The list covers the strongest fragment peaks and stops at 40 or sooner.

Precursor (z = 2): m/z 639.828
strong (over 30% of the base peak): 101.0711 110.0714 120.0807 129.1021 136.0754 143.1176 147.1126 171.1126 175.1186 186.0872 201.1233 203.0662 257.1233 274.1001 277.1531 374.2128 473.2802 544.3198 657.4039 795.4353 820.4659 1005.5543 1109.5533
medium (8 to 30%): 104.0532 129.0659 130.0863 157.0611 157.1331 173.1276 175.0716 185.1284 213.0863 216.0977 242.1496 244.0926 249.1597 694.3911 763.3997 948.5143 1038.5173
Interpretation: SDAGQYLAVAQR
Confidence in the match: 0.99
Next best: none in contention
Modified residues: none | Matched intensity: 71% | Backbone bonds with an ion: 9 of 11 | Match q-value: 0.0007 | Protein match: Photosynthesis system II assembly factor Ycf48/Hcf136-like domain-containing protein (PCOR1329_LOCUS42179, A0ABN9TTD9) | Position in protein: 77-88 | Stretches of unproven order: S1-D2, A10-Q11
Fragment annotation: 175.1186 = y1; 374.2128 = y3; 473.2802 = y4; 544.3198 = y5; 657.4039 = y6; 820.4659 = y7; 948.5143 = y8; 1005.5543 = y9; 203.0662 = b2; 274.1001 = b3; 175.0716 = a2; 129.0659 = int. AG; 143.1176 = int. AV-CO; 157.1331 = int. LA-CO; 171.1126 = int. AV; 185.1284 = int. LA; 186.0872 = int. GQ; 242.1496 = int. AVA; 244.0926 = int. DAG; 249.1597 = int. YL-CO; 257.1233 = int. AGQ; 277.1531 = int. YL; 101.0711 = immonium Q; 136.0754 = immonium Y

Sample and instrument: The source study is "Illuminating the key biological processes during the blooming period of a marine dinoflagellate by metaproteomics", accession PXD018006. Species: Prorocentrum donghaiense. Conditions of this sample: material: cells (field phytoplankton); setting: coastal sea, dinoflagellate bloom area; extract: tryptic peptides, high-pH reversed-phase fraction. Proteolysis was carried out with trypsin. These are HCD spectra acquired on Q Exactive HF.